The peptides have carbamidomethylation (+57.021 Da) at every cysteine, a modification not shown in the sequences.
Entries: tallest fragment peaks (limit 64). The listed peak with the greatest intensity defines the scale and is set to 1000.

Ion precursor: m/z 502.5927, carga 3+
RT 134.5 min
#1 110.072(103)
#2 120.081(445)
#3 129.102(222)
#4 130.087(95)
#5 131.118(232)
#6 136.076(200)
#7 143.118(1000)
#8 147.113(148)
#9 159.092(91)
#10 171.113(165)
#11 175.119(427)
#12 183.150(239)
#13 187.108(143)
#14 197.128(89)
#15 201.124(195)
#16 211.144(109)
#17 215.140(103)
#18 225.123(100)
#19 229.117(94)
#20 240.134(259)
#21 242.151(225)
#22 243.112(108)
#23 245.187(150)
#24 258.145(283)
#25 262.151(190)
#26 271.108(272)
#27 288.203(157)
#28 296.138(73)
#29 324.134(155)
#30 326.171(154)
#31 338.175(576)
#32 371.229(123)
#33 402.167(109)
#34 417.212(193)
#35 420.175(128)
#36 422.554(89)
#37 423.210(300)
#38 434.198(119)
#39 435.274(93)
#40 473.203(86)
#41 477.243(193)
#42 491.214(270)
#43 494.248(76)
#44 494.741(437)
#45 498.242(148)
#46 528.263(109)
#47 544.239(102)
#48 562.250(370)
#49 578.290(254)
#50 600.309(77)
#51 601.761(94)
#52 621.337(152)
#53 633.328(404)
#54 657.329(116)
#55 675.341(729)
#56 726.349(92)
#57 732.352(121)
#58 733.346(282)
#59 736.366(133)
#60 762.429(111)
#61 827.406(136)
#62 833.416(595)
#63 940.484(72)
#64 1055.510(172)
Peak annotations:
175.119 y_1
262.151 y_2
477.243 y_5
578.290 y_6
338.175 y_7^2
420.175 b_3
491.214 b_4
562.250 b_5
675.341 b_6
732.352 b_7
402.167 b_3-H2O
473.203 b_4-H2O
544.239 b_5-H2O
657.329 b_6-H2O
229.117 a_2
242.151 internal-ALG
136.076 Imm-Y
Candidate sequences:
1. [Delta:H(2)C(2)]-ETYAALGVPTGSASR [0.80]

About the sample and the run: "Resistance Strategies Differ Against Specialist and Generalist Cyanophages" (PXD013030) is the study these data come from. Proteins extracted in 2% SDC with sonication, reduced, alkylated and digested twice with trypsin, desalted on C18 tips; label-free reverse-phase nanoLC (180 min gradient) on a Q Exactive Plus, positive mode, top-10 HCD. Recorded for this sample: organism: Synechococcus; treatment: cyanophage infection. Enzyme used for proteolysis: trypsin. Fragmentation type: HCD.